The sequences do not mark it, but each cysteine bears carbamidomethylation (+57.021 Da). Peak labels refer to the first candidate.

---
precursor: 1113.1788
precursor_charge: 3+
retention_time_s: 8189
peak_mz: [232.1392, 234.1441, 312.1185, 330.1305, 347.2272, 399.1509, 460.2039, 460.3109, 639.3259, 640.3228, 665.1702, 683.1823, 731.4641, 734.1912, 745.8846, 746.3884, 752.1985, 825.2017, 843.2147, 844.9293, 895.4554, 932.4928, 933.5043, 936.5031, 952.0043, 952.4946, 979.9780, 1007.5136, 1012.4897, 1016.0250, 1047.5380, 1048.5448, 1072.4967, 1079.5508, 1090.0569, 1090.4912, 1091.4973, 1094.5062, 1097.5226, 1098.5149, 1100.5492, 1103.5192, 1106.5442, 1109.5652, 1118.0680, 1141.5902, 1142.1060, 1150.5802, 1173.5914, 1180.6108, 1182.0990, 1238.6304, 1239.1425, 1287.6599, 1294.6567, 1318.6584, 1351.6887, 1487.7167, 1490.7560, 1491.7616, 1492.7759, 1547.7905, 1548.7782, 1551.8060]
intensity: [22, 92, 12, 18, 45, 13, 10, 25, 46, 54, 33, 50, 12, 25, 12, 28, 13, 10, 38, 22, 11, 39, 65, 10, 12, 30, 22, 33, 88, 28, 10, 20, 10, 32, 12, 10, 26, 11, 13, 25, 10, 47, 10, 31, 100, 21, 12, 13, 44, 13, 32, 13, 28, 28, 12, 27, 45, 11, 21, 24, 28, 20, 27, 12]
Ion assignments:
  234.1441 y2
  347.2272 y3
  460.3109 y4
  731.4641 y7
  1180.6108 y12
  1294.6567 y14
  1351.6887 y15
  1551.8060 y17
  844.9293 y18++
  895.4554 y19++
  952.0043 y20++
  1016.0250 y21++
  1118.0680 y23++
  1182.0990 y24++
  1238.6304 y25++
  1318.6584 y26++
  639.3259 y14-NH3++
  1007.5136 y21-NH3++
  1109.5652 y23-NH3++
  1173.5914 y24-NH3++
  1239.1425 y25++ isotope
Candidate: CEHCDCLQGFQLTHSLGGGTGSGM(ox)GTLLISK
Posterior probability: 90%
PTMs: oxidation on M24 | Calculated monoisotopic mass: 3336.4996 Da | Mass error: +4.5 ppm | Share of listed intensity explained: 40% | Cleavages seen: 16 of 30 | Protein match: Tubulin beta-6 chain (TUBB6, Q9BUF5) | Residues: 124-154 | Observed mass: 3336.515 Da | Residues the ladder does not order: C1-D5, G9-F10, S15-L16, T20-M24, G25-L27, S30-K31

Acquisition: The biological material was derived from Homo sapiens. Sample conditions: material: colon mucosal biopsy (sigmoid colon); clinical group: healthy; treatment: formalin-fixed paraffin-embedded; time: 30 min at room temperature before stabilization; method: label-free nanoLC-MS/MS, Q Exactive Plus, positive HCD. Fragmentation = HCD.